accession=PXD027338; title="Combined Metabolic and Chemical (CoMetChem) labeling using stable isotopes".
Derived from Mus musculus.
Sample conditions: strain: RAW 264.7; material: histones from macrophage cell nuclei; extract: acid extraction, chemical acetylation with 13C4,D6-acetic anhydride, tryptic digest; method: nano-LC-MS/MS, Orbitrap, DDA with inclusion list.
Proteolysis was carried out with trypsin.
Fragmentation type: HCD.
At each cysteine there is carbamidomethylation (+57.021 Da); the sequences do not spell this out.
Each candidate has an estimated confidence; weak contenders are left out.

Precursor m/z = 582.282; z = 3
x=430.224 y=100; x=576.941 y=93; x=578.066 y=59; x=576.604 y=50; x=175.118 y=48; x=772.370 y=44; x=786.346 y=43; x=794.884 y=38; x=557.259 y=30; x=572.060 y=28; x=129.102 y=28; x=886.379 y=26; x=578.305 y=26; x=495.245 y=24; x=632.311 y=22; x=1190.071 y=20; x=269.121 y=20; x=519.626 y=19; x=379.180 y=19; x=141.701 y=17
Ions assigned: 175.118 is y1, 632.311 is y5, 430.224 is y7^2+, 557.259 is b5, 379.180 is b7^2+, 886.379 is b8, 786.346 is y14-NH3^2+, 576.604 is p-NH3^3+, 576.941 is p-NH3^3+ 13C
Candidates, best first:
#1 RAAEEAEEAREQAER (fairly confident, 90%)
Mods: none
Monoisotopic mass: 1743.8136 Da
Bonds covered: 5 of 14
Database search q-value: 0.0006
Taxon: Mus musculus
Precursor neutral mass: 1743.824 Da
Residues whose order the peaks leave open: R1-E5, A6-E7, A9-R10, E11-E14